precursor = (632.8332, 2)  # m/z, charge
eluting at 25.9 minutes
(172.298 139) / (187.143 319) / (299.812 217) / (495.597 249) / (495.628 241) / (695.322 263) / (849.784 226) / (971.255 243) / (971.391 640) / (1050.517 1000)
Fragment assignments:
695.322  y5
1050.517  y8
187.143  a2
Candidate sequences:
* TINQIDEYIR (possible, 60%)
* none of these (possible, 40%)
Precursor neutral mass: 1263.652 Da

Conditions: Organism: Spironucleus salmonicida. Sample conditions: extract: native anti-HA co-immunoprecipitation eluate. Cleavage enzyme: trypsin. Instrument for these spectra: Orbitrap Fusion Lumos.